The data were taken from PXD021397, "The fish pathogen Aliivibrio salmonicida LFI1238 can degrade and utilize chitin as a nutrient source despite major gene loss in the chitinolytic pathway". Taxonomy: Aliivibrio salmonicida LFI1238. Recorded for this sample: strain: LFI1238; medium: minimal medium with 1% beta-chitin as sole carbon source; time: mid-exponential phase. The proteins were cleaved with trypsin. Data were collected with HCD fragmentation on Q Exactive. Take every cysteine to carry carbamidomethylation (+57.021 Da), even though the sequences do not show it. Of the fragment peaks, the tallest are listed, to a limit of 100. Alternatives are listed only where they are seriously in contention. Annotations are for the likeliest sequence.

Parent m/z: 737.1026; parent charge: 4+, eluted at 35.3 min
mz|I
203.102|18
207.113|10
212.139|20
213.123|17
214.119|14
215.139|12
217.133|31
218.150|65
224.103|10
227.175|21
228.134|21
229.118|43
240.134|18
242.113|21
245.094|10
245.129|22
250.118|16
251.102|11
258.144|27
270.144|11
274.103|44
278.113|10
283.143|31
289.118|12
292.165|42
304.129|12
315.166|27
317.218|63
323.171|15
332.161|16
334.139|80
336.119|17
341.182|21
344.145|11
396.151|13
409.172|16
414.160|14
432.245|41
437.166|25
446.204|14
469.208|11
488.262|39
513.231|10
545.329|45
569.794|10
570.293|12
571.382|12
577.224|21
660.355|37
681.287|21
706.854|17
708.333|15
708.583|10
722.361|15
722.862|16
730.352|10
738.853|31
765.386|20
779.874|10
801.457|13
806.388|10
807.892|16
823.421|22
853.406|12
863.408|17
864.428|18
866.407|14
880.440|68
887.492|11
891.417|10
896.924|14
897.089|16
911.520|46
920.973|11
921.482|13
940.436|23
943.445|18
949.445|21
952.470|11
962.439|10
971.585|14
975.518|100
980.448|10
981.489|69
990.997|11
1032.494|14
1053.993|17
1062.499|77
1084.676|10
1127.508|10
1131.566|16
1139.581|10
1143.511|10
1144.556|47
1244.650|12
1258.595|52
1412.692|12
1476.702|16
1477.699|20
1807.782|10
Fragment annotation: 218.150 [y(2)] | 317.218 [y(3)] | 432.245 [y(4)] | 545.329 [y(5)] | 660.355 [y(6)] | 823.421 [y(7)] | 880.440 [y(8)] | 981.489 [y(9)] | 1144.556 [y(10)] | 1258.595 [y(11)] | 722.361 [y(13)^2] | 779.874 [y(14)^2] | 853.406 [y(15)^2] | 896.924 [y(16)^2] | 940.436 [y(17)^2] | 1062.499 [y(19)^2] | 949.445 [y(26)^3] | 258.144 [b(3)] | 708.333 [b(20)^3] | 1143.511 [b(21)^2] | 806.388 [y(7)-17] | 863.408 [y(8)-17] | 1053.993 [y(19)-17^2] | 240.134 [b(3)-18] | 341.182 [b(4)-18] | 513.231 [b(6)-18] | 274.103 [internal TGD] | 332.161 [internal PFS] | 336.119 [internal GDY] | 344.145 [internal DID] | 437.166 [internal TGDY] | 469.208 [internal FSSF] | 681.287 [internal PFSSFD] | 722.862 [y(13)^2 13C]
Best match: VGTTGDYKPFSSFDGKNYTGYDIDVAK [99%]
Molecular formula: C133H193N31O45
Error: +1.6 ppm
Matched intensity: 44%
Backbone bonds with an ion: 18 of 26
Organism: Aliivibrio salmonicida
Neutral mass: 2944.381 Da
Residues whose order the peaks leave open: G2-T3, T4-K8, P9-F10, G15-K16, A26-K27